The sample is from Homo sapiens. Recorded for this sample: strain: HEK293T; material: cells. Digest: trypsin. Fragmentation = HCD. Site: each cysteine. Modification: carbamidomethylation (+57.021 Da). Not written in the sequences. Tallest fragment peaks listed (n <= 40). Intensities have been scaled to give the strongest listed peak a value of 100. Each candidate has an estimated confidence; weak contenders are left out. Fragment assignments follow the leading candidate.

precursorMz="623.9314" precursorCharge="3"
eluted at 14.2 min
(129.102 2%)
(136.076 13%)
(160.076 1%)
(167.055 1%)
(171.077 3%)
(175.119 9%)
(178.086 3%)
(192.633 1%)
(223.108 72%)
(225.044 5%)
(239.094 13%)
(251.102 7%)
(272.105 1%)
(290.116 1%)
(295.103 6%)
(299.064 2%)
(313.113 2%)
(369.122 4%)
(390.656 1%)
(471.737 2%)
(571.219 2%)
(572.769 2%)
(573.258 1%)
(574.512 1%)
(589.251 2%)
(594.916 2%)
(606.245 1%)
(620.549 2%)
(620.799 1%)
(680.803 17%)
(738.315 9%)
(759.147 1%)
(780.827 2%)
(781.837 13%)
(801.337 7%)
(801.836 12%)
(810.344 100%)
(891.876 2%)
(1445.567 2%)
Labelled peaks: imm(Y) = 136.076; y(1) = 175.119; a(2) = 223.108; b(2) = 251.102; b(3)-H2O = 290.116; y(7)++ = 471.737; y(9)++ = 572.769; y(15)+++ = 594.916; y(11)++ = 680.803; y(12)++ = 738.315; y(13)++ = 781.837; y(14)-H2O++ = 801.337; y(14)-NH3++ = 801.836; y(14)++ = 810.344; y(15)++ = 891.876
Best candidate: SYGSDSESDRSYSHHR
Conf.: 99%
Lower-ranked matches: n/a
Molecular formula: C75H108N26O31; Precursor error: +2.7 ppm; Explained intensity: 81%; Bond coverage: 8 of 15; Protein: NK-tumor recognition protein (NKTR, P30414); Protein positions: 1438-1453